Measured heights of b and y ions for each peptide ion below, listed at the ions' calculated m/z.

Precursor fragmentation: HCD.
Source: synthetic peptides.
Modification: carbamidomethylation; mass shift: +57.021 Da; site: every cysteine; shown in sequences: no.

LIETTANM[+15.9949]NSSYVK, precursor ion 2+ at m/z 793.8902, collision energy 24
	x=227.175 y=100 b2
	x=958.430 y=68 y8
	x=1029.467 y=68 y9
	x=1360.605 y=62 y12
	x=1231.562 y=56 y11
	x=1130.515 y=51 y10
	x=680.806 y=47 y12 2+
	x=356.218 y=45 b3
	x=147.113 y=28 y1
	x=246.181 y=23 y2
	x=457.266 y=21 b4
	x=697.352 y=21 y6
	x=616.285 y=20 y11 2+
	x=844.387 y=19 y7
	x=496.277 y=16 y4
	x=409.245 y=15 y3
	x=565.761 y=14 y10 2+
	x=583.309 y=13 y5
	x=737.348 y=12 y13 2+
	x=629.350 y=10 b6
	x=558.313 y=7 b5
	x=515.237 y=6 y9 2+
	x=479.719 y=4 y8 2+
	x=890.429 y=4 b8
	x=743.393 y=3 b7
	x=1091.504 y=3 b10
	x=1440.667 y=3 b13
	x=1004.472 y=2 b9
	x=1341.599 y=2 b12
	x=1178.536 y=1 b11

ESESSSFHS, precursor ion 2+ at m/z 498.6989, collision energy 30
	x=651.273 y=100 y6
	x=564.241 y=69 y5
	x=243.109 y=64 y2
	x=217.082 y=59 b2
	x=477.209 y=53 y4
	x=780.316 y=52 y7
	x=390.177 y=25 y3
	x=106.050 y=19 y1
	x=867.348 y=9 y8
	x=282.624 y=8 y5 2+
	x=346.124 y=7 b3
	x=326.140 y=4 y6 2+
	x=390.662 y=2 y7 2+

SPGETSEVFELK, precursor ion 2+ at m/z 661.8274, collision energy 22
	x=618.311 y=100 y11 2+
	x=952.499 y=69 y8
	x=1138.563 y=53 y10
	x=371.156 y=52 b4
	x=851.451 y=35 y7
	x=260.197 y=32 y2
	x=185.092 y=29 b2
	x=1063.458 y=22 b10
	x=536.308 y=19 y4
	x=472.204 y=18 b5
	x=1081.541 y=15 y9
	x=242.114 y=14 b3
	x=147.113 y=13 y1
	x=635.376 y=13 y5
	x=764.419 y=12 y6
	x=787.347 y=11 b8
	x=389.239 y=10 y3
	x=1176.542 y=10 b11
	x=569.785 y=9 y10 2+
	x=688.278 y=6 b7
	x=476.753 y=5 y8 2+
	x=559.236 y=5 b6
	x=934.415 y=5 b9
	x=1235.615 y=2 y11

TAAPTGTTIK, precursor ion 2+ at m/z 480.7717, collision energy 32
	x=173.092 y=100 b2
	x=717.414 y=94 y7
	x=359.211 y=62 y7 2+
	x=788.451 y=43 y8
	x=620.361 y=35 y6
	x=519.314 y=19 y5
	x=244.129 y=18 b3
	x=147.113 y=7 y1
	x=394.729 y=7 y8 2+
	x=859.488 y=6 y9
	x=260.197 y=4 y2
	x=361.245 y=4 y3
	x=462.292 y=2 y4
	x=310.684 y=1 y6 2+

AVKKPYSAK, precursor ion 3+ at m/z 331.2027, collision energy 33
	x=565.298 y=100 y5
	x=147.113 y=79 y1
	x=305.182 y=66 y3
	x=218.150 y=36 y2
	x=468.245 y=29 y4
	x=693.393 y=26 y6
	x=171.113 y=11 b2
	x=411.248 y=6 y7 2+
	x=283.153 y=5 y5 2+
	x=347.200 y=4 y6 2+

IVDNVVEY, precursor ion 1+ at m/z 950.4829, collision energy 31
	x=442.230 y=100 b4
	x=541.298 y=97 b5
	x=213.160 y=52 b2
	x=328.187 y=35 b3
	x=640.366 y=10 b6
	x=182.081 y=3 y1
	x=769.409 y=3 b7
	x=509.261 y=2 y4